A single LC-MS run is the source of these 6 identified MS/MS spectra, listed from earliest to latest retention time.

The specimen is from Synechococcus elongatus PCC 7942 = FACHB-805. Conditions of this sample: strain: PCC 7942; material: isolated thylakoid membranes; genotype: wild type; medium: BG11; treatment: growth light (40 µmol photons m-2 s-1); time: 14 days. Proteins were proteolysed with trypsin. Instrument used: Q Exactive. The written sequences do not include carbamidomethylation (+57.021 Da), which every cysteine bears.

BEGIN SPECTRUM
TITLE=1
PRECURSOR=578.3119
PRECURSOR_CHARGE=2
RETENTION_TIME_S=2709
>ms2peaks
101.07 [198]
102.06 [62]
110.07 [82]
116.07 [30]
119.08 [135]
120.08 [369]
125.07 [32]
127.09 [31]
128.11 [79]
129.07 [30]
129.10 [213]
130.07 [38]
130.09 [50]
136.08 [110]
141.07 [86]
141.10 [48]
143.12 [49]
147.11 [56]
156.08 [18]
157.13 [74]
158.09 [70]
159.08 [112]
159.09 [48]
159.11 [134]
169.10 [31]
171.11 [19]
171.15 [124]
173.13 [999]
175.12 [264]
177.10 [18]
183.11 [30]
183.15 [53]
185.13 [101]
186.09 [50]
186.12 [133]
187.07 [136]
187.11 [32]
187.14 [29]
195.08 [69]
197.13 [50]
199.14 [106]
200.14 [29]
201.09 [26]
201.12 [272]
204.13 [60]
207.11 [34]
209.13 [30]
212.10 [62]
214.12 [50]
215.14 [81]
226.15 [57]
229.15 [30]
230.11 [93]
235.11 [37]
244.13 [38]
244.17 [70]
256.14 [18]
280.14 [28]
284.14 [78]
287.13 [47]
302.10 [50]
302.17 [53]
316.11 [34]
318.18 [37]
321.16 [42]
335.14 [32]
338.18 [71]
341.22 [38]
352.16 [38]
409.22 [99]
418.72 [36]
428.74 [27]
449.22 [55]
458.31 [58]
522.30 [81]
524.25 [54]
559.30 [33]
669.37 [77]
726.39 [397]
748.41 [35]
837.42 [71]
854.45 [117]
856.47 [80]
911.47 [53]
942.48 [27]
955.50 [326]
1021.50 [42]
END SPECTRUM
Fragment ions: 175.12 [y1+ +R]; 338.18 [y2+ +Y]; 409.22 [y3+ +A]; 522.30 [y4+ +L]; 669.37 [y5+ +F]; 726.39 [y6+ +G]; 854.45 [y7+ +Q]; 955.50 [y8+ +T]; 201.12 [b2+ +TV]; 302.17 [b3+ +T]; 158.09 [y1-NH3+]; 321.16 [y2-NH3+]; 837.42 [y7-NH3+]; 183.11 [b2-H2O+]; 173.13 [a2+]; 157.13 [internal-LA-CO]; 185.13 [internal-LA]; 186.09 [internal-QG]; 207.11 [internal-AY-CO]; 212.10 [internal-TQ-H2O]; 230.11 [internal-TQ]; 235.11 [internal-AY]; 287.13 [internal-TQG]; 318.18 [internal-GFL]; 101.07 [immonium Q]; 120.08 [immonium F]; 136.08 [immonium Y]
Call: TVTQGFLAYR [very strong, 99%]
Bond coverage: 8 of 9 | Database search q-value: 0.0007 | Order not fixed by the main ion series: T1-V2

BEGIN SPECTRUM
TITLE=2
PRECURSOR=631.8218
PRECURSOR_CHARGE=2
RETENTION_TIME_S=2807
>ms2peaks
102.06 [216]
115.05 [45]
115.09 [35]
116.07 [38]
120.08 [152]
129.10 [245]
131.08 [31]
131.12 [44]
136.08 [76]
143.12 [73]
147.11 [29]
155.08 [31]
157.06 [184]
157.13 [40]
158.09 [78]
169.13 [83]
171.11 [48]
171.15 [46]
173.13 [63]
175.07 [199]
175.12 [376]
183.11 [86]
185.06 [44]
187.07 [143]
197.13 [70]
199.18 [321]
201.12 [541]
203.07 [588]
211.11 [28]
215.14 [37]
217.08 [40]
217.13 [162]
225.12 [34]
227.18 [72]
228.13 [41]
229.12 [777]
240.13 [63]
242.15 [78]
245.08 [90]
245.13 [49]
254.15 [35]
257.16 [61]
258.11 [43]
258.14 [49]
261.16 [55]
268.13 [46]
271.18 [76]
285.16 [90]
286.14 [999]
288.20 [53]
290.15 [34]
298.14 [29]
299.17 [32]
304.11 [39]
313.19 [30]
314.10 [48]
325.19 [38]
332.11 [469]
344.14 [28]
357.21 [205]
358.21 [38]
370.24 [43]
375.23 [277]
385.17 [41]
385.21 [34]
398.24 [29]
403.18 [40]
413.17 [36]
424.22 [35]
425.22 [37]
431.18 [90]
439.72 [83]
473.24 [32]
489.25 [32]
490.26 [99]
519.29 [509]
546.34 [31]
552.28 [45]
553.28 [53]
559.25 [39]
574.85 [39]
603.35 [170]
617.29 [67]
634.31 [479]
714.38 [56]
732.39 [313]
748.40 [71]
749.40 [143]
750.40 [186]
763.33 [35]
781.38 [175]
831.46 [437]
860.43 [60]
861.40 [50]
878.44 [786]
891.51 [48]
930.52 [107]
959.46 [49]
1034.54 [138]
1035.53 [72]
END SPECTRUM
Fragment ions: 175.12 [y1+ +R]; 288.20 [y2+ +I]; 375.23 [y3+ +S]; 519.29 [y5+ +GS]; 634.31 [y6+ +D]; 781.38 [y7+ +F]; 878.44 [y8+ +P]; 439.72 [y8++]; 489.25 [y9++ +V]; 229.12 [b2+ +VE]; 286.14 [b3+ +G]; 385.21 [b4+ +V]; 158.09 [y1-NH3+]; 271.18 [y2-NH3+]; 358.21 [y3-NH3+]; 617.29 [y6-NH3+]; 860.43 [y8-H2O+]; 861.40 [y8-NH3+]; 211.11 [b2-H2O+]; 268.13 [b3-H2O+]; 201.12 [a2+]; 258.14 [a3+]; 357.21 [a4+]; 157.06 [internal-SS-H2O]; 169.13 [internal-VP-CO]; 175.07 [internal-SS]; 187.07 [internal-EG]; 197.13 [internal-VP]; 217.13 [internal-PF-CO]; 245.13 [internal-PF]; 254.15 [internal-GVP]; 102.06 [immonium E]; 120.08 [immonium F]
Call: VEGVPFDGSSIR [very strong, 99%]
Bond coverage: 9 of 11 | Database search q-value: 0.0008 | Order not fixed by the main ion series: V1-E2, G8-S9

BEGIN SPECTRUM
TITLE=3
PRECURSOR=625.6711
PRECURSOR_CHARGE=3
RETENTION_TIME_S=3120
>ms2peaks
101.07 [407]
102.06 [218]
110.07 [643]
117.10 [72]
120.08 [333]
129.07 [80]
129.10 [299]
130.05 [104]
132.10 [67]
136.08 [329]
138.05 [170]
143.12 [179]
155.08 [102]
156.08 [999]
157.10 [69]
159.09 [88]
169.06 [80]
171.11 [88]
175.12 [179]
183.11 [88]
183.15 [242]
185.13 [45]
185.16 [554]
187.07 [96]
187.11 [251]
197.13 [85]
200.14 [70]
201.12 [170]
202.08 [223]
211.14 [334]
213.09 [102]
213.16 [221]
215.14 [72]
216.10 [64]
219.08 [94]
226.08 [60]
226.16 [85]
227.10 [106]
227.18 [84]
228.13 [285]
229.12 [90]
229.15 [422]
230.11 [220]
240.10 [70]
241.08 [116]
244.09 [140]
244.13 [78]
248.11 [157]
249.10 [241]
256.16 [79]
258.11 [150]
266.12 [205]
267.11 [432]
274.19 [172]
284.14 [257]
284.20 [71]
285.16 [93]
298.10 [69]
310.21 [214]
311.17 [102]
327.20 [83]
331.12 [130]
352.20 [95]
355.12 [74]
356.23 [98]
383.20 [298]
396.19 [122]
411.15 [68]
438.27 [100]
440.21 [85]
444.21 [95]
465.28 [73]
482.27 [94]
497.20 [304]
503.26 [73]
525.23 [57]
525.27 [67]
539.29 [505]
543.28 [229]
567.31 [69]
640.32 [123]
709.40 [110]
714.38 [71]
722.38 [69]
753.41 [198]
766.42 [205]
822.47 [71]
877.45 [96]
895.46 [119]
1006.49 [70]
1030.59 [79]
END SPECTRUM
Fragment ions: 156.08 [y1+ +H]; 284.14 [y2+ +Q]; 383.20 [y3+ +V]; 482.27 [y4+ +V]; 539.29 [y5+ +G]; 709.40 [y7+ +GI]; 766.42 [y8+ +G]; 895.46 [y9+ +E]; 213.16 [b2+ +VL]; 543.28 [b5+ +SNE]; 640.32 [b6+ +P]; 753.41 [b7+ +L]; 266.12 [y2-H2O+]; 267.11 [y2-NH3+]; 877.45 [y9-H2O+]; 1006.49 [y10-NH3+]; 503.26 [y10-H2O++]; 722.38 [y14-H2O++]; 525.27 [b5-H2O+]; 185.16 [a2+]; 226.08 [internal-EGG-H2O]; 228.13 [internal-GGI]; 244.09 [internal-EGG]; 256.16 [internal-GVV]; 285.16 [internal-GGIG]; 310.21 [internal-PLV]; 327.20 [internal-VVQ]; 331.12 [internal-SNE]; 438.27 [internal-PLVQ]; 444.21 [internal-LSNE]; 567.31 [internal-PLVQE]; 101.07 [immonium Q]; 102.06 [immonium E]; 110.07 [immonium H]
Call: VLSNEPLVQEGGIGVVQH [very strong, 99%]
Bond coverage: 12 of 17 | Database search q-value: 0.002 | Taxon: Synechococcus elongatus | Order not fixed by the main ion series: V1-L2, S3-E5, V8-Q9, G12-I13

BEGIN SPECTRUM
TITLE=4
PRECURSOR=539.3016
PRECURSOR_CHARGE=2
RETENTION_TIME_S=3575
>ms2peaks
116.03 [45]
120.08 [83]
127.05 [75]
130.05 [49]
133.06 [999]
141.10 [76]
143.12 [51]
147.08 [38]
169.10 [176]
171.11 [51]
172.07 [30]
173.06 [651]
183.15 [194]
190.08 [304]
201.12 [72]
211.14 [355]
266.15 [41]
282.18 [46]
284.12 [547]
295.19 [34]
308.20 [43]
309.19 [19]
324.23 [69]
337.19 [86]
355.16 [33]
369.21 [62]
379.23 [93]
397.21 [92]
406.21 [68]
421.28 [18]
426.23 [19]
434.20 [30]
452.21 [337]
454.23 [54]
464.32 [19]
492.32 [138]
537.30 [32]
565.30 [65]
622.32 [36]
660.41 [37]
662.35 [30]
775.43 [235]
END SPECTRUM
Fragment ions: 133.06 [y1+ +N]; 190.08 [y2+ +G]; 211.14 [b2+ +IP]; 324.23 [b3+ +I]; 421.28 [b4+ +P]; 492.32 [b5+ +A]; 660.41 [b7+ +PA]; 775.43 [b8+ +D]; 116.03 [y1-NH3+]; 172.07 [y2-H2O+]; 173.06 [y2-NH3+]; 183.15 [a2+]; 464.32 [a5+]; 141.10 [internal-PA-CO]; 143.12 [internal-LG-CO]; 169.10 [internal-PA]; 171.11 [internal-LG]; 266.15 [internal-PAP]; 282.18 [internal-IPA]; 284.12 [internal-PAD]; 308.20 [internal-PIP]; 337.19 [internal-PAPA]; 355.16 [internal-APAD]; 379.23 [internal-PIPA]; 397.21 [internal-PADL]; 452.21 [internal-PAPAD]; 454.23 [internal-PADLG]; 565.30 [internal-PAPADL]
Call: IPIPAPADLGN [very strong, 99%]
Bond coverage: 8 of 10 | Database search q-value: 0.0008 | Order not fixed by the main ion series: I1-P2, P6-A7

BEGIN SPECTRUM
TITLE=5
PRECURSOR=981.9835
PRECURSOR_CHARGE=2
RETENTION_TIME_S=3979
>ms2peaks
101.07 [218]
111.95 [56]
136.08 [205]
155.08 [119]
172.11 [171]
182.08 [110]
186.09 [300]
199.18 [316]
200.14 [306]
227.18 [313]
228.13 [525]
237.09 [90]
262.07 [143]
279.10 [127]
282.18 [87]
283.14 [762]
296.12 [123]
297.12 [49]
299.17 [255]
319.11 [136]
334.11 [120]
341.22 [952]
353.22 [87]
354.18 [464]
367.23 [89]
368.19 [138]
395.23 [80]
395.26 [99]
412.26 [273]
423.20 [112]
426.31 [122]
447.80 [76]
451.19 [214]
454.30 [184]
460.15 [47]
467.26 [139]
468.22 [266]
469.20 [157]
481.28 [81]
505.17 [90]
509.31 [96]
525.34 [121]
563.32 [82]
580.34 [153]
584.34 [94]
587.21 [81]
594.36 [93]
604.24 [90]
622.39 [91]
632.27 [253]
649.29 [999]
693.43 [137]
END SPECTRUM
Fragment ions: 182.08 [y1+ +Y]; 296.12 [y2+ +N]; 649.29 [y6+]; 227.18 [b2+ +II]; 341.22 [b3+ +N]; 454.30 [b4+ +I]; 525.34 [b5+ +A]; 279.10 [y2-NH3+]; 632.27 [y6-NH3+]; 594.36 [b6-H2O+]; 693.43 [b7-H2O+]; 199.18 [a2+]; 426.31 [a4+]; 283.14 [internal-PGQ]; 299.17 [internal-NIA]; 319.11 [internal-M[Oxidation]GN]; 334.11 [internal-GEM[Oxidation]]; 354.18 [internal-PGQA]; 412.26 [internal-INIA]; 468.22 [internal-PGQAN]; 101.07 [immonium Q]; 136.08 [immonium Y]
Call: IINIASVVGEM[Oxidation]GNPGQANY [strong, 90%]
Bond coverage: 7 of 18 | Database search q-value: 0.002 | Taxon: Synechococcus elongatus | Order not fixed by the main ion series: S6-N13, P14-A17

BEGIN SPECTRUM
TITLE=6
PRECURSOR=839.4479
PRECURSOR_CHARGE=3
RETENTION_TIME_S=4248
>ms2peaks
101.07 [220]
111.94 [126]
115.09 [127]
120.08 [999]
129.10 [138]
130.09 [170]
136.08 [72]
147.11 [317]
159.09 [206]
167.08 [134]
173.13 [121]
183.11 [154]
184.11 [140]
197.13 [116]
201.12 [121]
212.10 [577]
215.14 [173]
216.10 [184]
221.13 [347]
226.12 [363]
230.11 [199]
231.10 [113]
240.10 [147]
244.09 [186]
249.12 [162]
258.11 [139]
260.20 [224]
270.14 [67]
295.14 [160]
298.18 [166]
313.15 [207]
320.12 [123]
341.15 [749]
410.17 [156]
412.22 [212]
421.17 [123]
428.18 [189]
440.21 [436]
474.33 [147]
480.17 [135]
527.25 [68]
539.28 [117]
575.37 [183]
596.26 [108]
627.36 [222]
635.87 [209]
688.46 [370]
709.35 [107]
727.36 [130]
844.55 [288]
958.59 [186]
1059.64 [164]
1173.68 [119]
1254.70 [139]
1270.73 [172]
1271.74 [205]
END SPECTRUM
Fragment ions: 147.11 [y1+ +K]; 260.20 [y2+ +I]; 474.33 [y4+ +TL]; 575.37 [y5+ +T]; 688.46 [y6+ +L]; 844.55 [y8+ +GV]; 958.59 [y9+ +N]; 1059.64 [y10+ +T]; 1173.68 [y11+ +N]; 1270.73 [y12+ +P]; 635.87 [y12++]; 201.12 [b2+ +IS]; 727.36 [b7+]; 129.10 [y1-H2O+]; 130.09 [y1-NH3+]; 627.36 [y12-NH3++]; 183.11 [b2-H2O+]; 270.14 [b3-H2O+]; 709.35 [b7-H2O+]; 173.13 [a2+]; 295.14 [internal-SPQ-H2O]; 313.15 [internal-SPQ]; 320.12 [internal-FGD]; 341.15 [internal-PQD]; 421.17 [internal-TFGD]; 428.18 [internal-SPQD]; 440.21 [internal-PQDV]; 539.28 [internal-PQDVV]; 101.07 [immonium Q]; 120.08 [immonium F]; 1271.74 [y12+ M+1]
Call: ISSPQDVVTFGDPNTNGVLTTLIK [very strong, 99%]
Bond coverage: 12 of 23 | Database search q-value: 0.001 | Order not fixed by the main ion series: I1-S2, S3-V7, V8-D12, G17-V18, T21-L22